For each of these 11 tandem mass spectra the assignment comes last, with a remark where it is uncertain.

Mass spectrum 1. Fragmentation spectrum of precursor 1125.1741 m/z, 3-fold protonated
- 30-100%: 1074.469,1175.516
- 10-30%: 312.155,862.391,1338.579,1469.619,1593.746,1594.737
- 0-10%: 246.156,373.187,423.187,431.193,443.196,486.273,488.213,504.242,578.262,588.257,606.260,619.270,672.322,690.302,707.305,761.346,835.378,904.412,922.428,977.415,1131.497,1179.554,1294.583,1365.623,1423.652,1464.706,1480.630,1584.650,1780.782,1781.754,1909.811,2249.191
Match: IGPFADASYKEGEVEPVDMYTPDTAADEEAR
Estimated confidence: 0.99
Chemical formula: C146H217N35O55S
Monoisotopic mass: 3372.4980 Da
Mass error: +0.7 ppm
Bond coverage: 18 of 30
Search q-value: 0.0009
What each peak is:
m/z 246.156: y2 +AR
m/z 504.242: y4 +EE
m/z 619.270: y5 +D
m/z 690.302: y6 +A
m/z 761.346: y7 +A
m/z 862.391: y8 +T
m/z 977.415: y9 +D
m/z 1074.469: y10 +P
m/z 1175.516: y11 +T
m/z 588.257: y11(2+)
m/z 1338.579: y12 +Y
m/z 1469.619: y13 +M
m/z 1584.650: y14 +D
m/z 1780.782: y16 +PV
m/z 1909.811: y17 +E
m/z 486.273: b5
m/z 922.428: b9
m/z 1179.554: b11 +KE
m/z 1365.623: b13 +GE
m/z 1464.706: b14 +V
m/z 1593.746: b15 +E
m/z 423.187: y8-NH3(2+)
m/z 904.412: b9-H2O
m/z 312.155: int(PVD)
m/z 373.187: int(GPFA)
m/z 431.193: int(PFAD)
m/z 443.196: int(PVDM)
m/z 606.260: int(PVDMY)
m/z 707.305: int(PVDMYT)
m/z 1594.737: b15+i

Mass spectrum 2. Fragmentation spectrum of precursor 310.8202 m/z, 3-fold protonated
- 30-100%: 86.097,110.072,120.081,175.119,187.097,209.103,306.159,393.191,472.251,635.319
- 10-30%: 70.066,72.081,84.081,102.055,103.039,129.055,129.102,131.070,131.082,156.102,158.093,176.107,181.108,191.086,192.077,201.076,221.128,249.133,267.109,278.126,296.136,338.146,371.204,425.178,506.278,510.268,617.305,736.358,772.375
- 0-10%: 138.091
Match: SAHELSMR
Estimated confidence: 0.99
Chemical formula: C37H63N13O13S
Monoisotopic mass: 929.4389 Da
Mass error: -0.1 ppm
Bond coverage: 6 of 7
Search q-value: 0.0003
What each peak is:
m/z 175.119: y1 +R
m/z 306.159: y2 +M
m/z 393.191: y3 +S
m/z 506.278: y4 +L
m/z 635.319: y5 +E
m/z 772.375: y6 +H
m/z 296.136: b3 +SAH
m/z 425.178: b4 +E
m/z 158.093: y1-NH3
m/z 617.305: y5-H2O
m/z 278.126: b3-H2O
m/z 131.082: a2
m/z 181.108: int(AH-CO)
m/z 209.103: int(AH)
m/z 267.109: int(HE)
m/z 338.146: int(AHE)
m/z 86.097: Imm-L/I
m/z 102.055: Imm-E
m/z 110.072: Imm-H

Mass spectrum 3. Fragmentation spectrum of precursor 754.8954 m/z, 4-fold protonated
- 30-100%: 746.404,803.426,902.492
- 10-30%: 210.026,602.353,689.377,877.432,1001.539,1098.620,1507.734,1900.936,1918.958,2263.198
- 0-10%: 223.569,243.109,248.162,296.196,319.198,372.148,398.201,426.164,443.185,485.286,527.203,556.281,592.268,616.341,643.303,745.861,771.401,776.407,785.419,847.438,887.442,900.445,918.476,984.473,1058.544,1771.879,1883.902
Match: QNEATKVETKPATQASSFPVVGGSPSVATK
Estimated confidence: 0.90
Chemical formula: C130H214N36O46
Monoisotopic mass: 3015.5513 Da
Mass error: +0.4 ppm
Bond coverage: 14 of 29
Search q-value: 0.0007
What each peak is:
m/z 248.162: y2 +TK
m/z 319.198: y3 +A
m/z 602.353: y6 +PSV
m/z 689.377: y7 +S
m/z 746.404: y8 +G
m/z 803.426: y9 +G
m/z 902.492: y10 +V
m/z 1098.620: y12 +PV
m/z 243.109: b2 +QN
m/z 372.148: b3 +E
m/z 443.185: b4 +A
m/z 771.401: b7 +TKV
m/z 900.445: b8 +E
m/z 1771.879: b17
m/z 1918.958: b18 +F
m/z 785.419: y9-H2O
m/z 887.442: y19-NH3(2+)
m/z 426.164: b4-NH3
m/z 527.203: b5-NH3
m/z 984.473: b9-NH3
m/z 556.281: b10-H2O(2+)
m/z 877.432: b17-H2O(2+)
m/z 1900.936: b18-H2O
m/z 296.196: int(PVV)
m/z 398.201: int(PATQ)

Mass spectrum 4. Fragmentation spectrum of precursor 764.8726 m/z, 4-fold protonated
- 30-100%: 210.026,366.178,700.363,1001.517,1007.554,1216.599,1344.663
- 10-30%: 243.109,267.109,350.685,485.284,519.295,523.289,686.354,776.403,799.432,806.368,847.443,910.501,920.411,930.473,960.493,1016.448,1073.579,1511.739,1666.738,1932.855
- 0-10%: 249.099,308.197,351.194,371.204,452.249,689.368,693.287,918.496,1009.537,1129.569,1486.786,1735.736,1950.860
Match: EHVPDDINLDEEEEAKSVPPIPADQAAK
Estimated confidence: 0.90
Chemical formula: C131H206N34O50
Monoisotopic mass: 3055.4622 Da
Mass error: -0.3 ppm
Bond coverage: 10 of 27
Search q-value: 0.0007
What each peak is:
m/z 700.363: y7
m/z 350.685: y7(2+)
m/z 910.501: y9 +PI
m/z 1007.554: y10 +P
m/z 267.109: b2 +EH
m/z 366.178: b3 +V
m/z 693.287: b6 +PDD
m/z 806.368: b7 +I
m/z 920.411: b8 +N
m/z 1735.736: b15
m/z 1950.860: b17 +KS
m/z 249.099: b2-H2O
m/z 1932.855: b17-H2O
m/z 308.197: int(PPI)

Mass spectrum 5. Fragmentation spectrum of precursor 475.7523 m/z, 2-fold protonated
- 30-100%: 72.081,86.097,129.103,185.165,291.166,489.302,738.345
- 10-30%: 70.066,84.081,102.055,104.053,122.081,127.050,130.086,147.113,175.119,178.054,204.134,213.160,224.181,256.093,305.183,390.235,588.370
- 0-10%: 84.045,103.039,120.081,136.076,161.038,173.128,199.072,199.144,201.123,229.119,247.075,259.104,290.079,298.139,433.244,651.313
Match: VISSMGASAK
Estimated confidence: 0.99
Chemical formula: C39H71N11O14S
Monoisotopic mass: 949.4903 Da
Mass error: -0.2 ppm
Bond coverage: 5 of 9
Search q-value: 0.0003
What each peak is:
m/z 147.113: y1 +K
m/z 305.183: y3 +SA
m/z 433.244: y5 +GA
m/z 651.313: y7 +SM
m/z 738.345: y8 +S
m/z 213.160: b2 +VI
m/z 129.103: y1-H2O
m/z 130.086: y1-NH3
m/z 201.123: y2-NH3
m/z 185.165: a2
m/z 72.081: Imm-V
m/z 84.081: Imm-K-NH3
m/z 86.097: Imm-L/I
m/z 104.053: Imm-M

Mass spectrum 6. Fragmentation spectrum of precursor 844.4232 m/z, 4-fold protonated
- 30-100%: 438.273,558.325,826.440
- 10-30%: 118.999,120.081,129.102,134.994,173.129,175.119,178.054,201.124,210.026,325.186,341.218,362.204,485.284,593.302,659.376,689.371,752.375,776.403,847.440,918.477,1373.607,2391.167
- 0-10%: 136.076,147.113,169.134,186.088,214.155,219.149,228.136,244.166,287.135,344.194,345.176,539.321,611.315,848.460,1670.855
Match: SLDETLLVNPPDSLASNDQRQDAADGITPPPK
Estimated confidence: 0.60
Other possibilities: anything else [0.40]
What each peak is:
m/z 147.113: y1 +K
m/z 244.166: y2 +P
m/z 341.218: y3 +P
m/z 438.273: y4 +P
m/z 539.321: y5 +T
m/z 201.124: b2 +SL
m/z 129.102: y1-H2O
m/z 2391.167: b22-H2O
m/z 173.129: a2

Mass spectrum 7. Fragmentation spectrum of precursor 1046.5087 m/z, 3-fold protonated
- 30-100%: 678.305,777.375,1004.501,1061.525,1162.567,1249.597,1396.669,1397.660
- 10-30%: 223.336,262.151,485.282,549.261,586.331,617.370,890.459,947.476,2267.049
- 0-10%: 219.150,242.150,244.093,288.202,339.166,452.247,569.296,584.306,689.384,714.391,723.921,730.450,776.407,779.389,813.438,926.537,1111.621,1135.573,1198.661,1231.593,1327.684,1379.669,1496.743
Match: IFKEVIQNYGDDGYVFSTGGGIVESAESR
Estimated confidence: 0.90
Chemical formula: C139H209N35O48
Monoisotopic mass: 3136.4989 Da
Mass error: +1.7 ppm
Bond coverage: 13 of 28
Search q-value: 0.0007
What each peak is:
m/z 262.151: y2 +SR
m/z 549.261: y5 +SAE
m/z 678.305: y6 +E
m/z 777.375: y7 +V
m/z 890.459: y8 +I
m/z 947.476: y9 +G
m/z 1004.501: y10 +G
m/z 1061.525: y11 +G
m/z 1162.567: y12 +T
m/z 1249.597: y13 +S
m/z 1396.669: y14 +F
m/z 617.370: b5
m/z 730.450: b6 +I
m/z 1231.593: y13-H2O
m/z 242.150: int(IQ)

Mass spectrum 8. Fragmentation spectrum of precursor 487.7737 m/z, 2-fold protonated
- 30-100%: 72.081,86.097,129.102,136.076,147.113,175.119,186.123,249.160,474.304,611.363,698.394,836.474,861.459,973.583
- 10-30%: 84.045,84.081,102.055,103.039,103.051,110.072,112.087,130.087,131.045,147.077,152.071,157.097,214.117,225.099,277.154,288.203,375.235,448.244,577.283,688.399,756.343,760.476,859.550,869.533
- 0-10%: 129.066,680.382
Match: IYSHVISR
Estimated confidence: 0.99
Chemical formula: C44H71N13O12
Monoisotopic mass: 973.5345 Da
Mass error: -1.7 ppm
Bond coverage: 6 of 7
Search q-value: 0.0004
What each peak is:
m/z 175.119: y1 +R
m/z 375.235: y3 +IS
m/z 474.304: y4 +V
m/z 611.363: y5 +H
m/z 698.394: y6 +S
m/z 861.459: y7 +Y
m/z 277.154: b2 +IY
m/z 680.382: y6-H2O
m/z 249.160: a2
m/z 225.099: int(SH)
m/z 72.081: Imm-V
m/z 86.097: Imm-L/I
m/z 110.072: Imm-H
m/z 112.087: Imm-R-NH3
m/z 136.076: Imm-Y

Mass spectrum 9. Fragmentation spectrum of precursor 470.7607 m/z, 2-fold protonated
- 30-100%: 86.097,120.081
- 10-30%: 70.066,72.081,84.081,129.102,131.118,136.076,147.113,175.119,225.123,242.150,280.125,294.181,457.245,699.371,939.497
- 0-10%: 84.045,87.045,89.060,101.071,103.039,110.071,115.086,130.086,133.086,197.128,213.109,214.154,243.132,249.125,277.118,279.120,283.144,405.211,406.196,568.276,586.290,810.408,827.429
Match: LQIEYFK
Estimated confidence: 0.99
Chemical formula: C46H69N9O12
Monoisotopic mass: 939.5066 Da
Mass error: +0.3 ppm
Bond coverage: 6 of 6
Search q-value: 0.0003
What each peak is:
m/z 147.113: y1 +K
m/z 294.181: y2 +F
m/z 457.245: y3 +Y
m/z 586.290: y4 +E
m/z 699.371: y5 +I
m/z 827.429: y6 +Q
m/z 242.150: b2 +LQ
m/z 129.102: y1-H2O
m/z 130.086: y1-NH3
m/z 568.276: y4-H2O
m/z 810.408: y6-NH3
m/z 405.211: y6-H2O(2+)
m/z 225.123: b2-NH3
m/z 214.154: a2
m/z 243.132: int(IE)
m/z 406.196: int(IEY)
m/z 84.045: Imm-E-H2O
m/z 84.081: Imm-K-NH3
m/z 86.097: Imm-L/I
m/z 101.071: Imm-Q
m/z 120.081: Imm-F
m/z 136.076: Imm-Y

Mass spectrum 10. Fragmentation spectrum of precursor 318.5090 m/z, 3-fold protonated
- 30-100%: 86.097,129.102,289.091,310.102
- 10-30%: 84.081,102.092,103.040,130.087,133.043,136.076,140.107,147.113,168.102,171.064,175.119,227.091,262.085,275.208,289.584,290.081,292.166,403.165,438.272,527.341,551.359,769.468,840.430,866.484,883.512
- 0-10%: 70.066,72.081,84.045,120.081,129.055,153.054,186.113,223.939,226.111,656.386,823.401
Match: LC[Carbamidomethyl]EIYKK
Estimated confidence: 0.90
Other possibilities: EIC[Carbamidomethyl]LKYK [0.10]
Chemical formula: C43H72N10O12S
Monoisotopic mass: 952.5052 Da
Mass error: -0.0 ppm
Bond coverage: 5 of 6
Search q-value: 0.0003
What each peak is (first sequence):
m/z 147.113: y1 +K
m/z 275.208: y2 +K
m/z 438.272: y3 +Y
m/z 551.359: y4 +I
m/z 840.430: y6 +C[Carbamidomethyl]E
m/z 403.165: b3 +LC[Carbamidomethyl]E
m/z 129.102: y1-H2O
m/z 130.087: y1-NH3
m/z 823.401: y6-NH3
m/z 84.045: Imm-E-H2O
m/z 84.081: Imm-K-NH3
m/z 86.097: Imm-L/I
m/z 133.043: Imm-C(cam)
m/z 136.076: Imm-Y

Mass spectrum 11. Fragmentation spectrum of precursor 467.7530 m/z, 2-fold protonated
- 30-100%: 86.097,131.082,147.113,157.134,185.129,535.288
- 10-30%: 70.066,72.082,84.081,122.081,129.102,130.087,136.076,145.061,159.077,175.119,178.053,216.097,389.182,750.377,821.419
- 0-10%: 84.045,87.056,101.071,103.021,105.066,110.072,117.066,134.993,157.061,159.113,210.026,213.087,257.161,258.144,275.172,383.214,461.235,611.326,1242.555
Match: LASQPYQK
Estimated confidence: 0.99
Chemical formula: C42H67N11O13
Monoisotopic mass: 933.4920 Da
Mass error: -0.6 ppm
Bond coverage: 5 of 7
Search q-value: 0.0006
What each peak is:
m/z 147.113: y1 +K
m/z 275.172: y2 +Q
m/z 535.288: y4 +PY
m/z 750.377: y6 +SQ
m/z 821.419: y7 +A
m/z 185.129: b2 +LA
m/z 129.102: y1-H2O
m/z 130.087: y1-NH3
m/z 257.161: y2-H2O
m/z 258.144: y2-NH3
m/z 157.134: a2
m/z 131.082: int(AS-CO)
m/z 159.077: int(AS)
m/z 216.097: int(SQ)
m/z 389.182: int(QPY)
m/z 70.066: Imm-P
m/z 84.045: Imm-Q-NH3
m/z 84.081: Imm-K-NH3
m/z 86.097: Imm-L/I
m/z 101.071: Imm-Q
m/z 136.076: Imm-Y

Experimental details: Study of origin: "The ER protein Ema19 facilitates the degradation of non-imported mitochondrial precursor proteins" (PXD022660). Organisms in this study: Chlamydomonas reinhardtii and Saccharomyces cerevisiae. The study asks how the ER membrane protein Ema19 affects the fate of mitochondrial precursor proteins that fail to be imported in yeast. Yeast grown in full glucose medium, glass-bead lysis, GFP-Trap pull-down, on-bead trypsin digest, C18 stage tips; 30 cm C18 column, 90 min gradient, Q Exactive HF, data-dependent top15 HCD. Proteolytic enzyme: trypsin. The instrument was Q Exactive HF. Fragment peaks have been charge-reduced to 1+ wherever their charge could be determined.